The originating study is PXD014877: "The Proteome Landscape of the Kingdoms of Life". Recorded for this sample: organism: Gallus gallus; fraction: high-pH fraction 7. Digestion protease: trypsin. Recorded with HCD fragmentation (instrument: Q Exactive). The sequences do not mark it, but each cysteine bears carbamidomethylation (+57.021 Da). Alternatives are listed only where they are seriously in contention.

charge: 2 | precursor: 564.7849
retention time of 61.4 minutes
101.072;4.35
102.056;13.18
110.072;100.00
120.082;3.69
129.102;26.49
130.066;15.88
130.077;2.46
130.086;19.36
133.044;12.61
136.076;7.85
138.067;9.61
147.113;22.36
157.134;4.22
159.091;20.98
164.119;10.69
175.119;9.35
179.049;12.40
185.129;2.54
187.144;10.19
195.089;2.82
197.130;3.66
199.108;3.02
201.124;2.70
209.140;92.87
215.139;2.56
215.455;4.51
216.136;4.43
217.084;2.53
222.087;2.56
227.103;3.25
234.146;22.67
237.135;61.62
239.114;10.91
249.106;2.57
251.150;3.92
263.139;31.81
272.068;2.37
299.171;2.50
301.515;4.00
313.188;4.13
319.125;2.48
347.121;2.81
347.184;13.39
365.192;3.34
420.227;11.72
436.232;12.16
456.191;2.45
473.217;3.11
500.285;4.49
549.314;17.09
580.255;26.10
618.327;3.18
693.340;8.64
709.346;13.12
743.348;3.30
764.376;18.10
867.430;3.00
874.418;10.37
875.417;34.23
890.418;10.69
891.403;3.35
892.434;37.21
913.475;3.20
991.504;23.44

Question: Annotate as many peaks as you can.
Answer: [(110.072, "imm H"), (209.140, "a2"), (237.135, "b2"), (892.434, "y7"), (875.417, "y7-NH3"), (129.102, "y1-H2O"), (580.255, "y4"), (991.504, "y8"), (234.146, "y2"), (147.113, "y1"), (159.091, "imm W"), (130.086, "y1-NH3"), (764.376, "y6"), (549.314, "b5"), (347.184, "b3-H2O"), (709.346, "b6"), (133.044, "imm C(cam)"), (436.232, "b4"), (420.227, "y3"), (874.418, "y7-H2O"), (693.340, "y5"), (216.136, "y2-H2O"), (101.072, "imm Q"), (157.134, "internal AI-CO"), (313.188, "internal QAI"), (365.192, "b3"), (473.217, "internal QAIC"), (185.129, "internal AI"), (299.171, "internal VQA")]

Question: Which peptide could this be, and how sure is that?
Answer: HVQAICWSK
Assignment confidence: confident, 99%
Lower-ranked matches: none in contention

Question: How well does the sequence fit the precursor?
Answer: Calculation gives m/z 564.7846, hence an error of +0.6 ppm.

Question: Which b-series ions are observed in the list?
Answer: b2, b3, b4, b5 and b6.

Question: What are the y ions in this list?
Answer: y1, y2, y3, y4, y5, y6, y7 and y8.